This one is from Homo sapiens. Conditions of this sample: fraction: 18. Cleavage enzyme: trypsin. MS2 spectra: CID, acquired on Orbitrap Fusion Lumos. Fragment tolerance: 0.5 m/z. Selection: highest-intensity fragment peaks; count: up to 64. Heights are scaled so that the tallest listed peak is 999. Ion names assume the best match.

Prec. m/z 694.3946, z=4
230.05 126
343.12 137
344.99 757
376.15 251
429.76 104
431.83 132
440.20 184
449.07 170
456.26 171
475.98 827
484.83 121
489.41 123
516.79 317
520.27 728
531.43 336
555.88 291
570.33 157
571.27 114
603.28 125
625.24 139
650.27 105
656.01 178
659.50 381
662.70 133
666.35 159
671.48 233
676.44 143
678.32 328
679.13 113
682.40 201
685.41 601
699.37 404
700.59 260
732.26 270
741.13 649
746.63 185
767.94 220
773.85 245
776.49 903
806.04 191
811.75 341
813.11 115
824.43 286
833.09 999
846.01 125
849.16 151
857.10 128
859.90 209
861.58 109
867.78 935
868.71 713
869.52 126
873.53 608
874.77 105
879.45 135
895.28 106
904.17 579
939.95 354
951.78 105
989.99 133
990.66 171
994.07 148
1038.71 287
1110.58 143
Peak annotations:
ion	m/z
b1 or y3-H2O	343.12
b2	456.26
y7²⁺	516.79
y13³⁺ or b9²⁺	555.88
b3	570.33
y10²⁺	659.50
b4-NH3	682.40
b4	699.37
y11²⁺	741.13
y12²⁺	776.49
y21³⁺	811.75
y13²⁺	833.09
b21³⁺	867.78
b6-H2O	879.45
y15²⁺	904.17
y16²⁺	939.95
y17²⁺	989.99
y18²⁺	1038.71
b9	1110.58
Possible sequences: {"[+229.1629]-IINEPTAAAIAYGLDRTGK[+229.1629]GER": 0.99}
Modified residues: a TMT 6/10/11-plex tag on the N-terminus and a TMT 6/10/11-plex tag on K19
Elemental formula: C116[13C]8H206N32[15N]2O37
Error: +0.0 ppm
Share of listed intensity explained: 41%
Bond coverage: 13 of 21
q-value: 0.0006
Protein: Heat shock 70 kDa protein 1A (HSPA1A, P0DMV8)
Residues: 172-193
Organism: Homo sapiens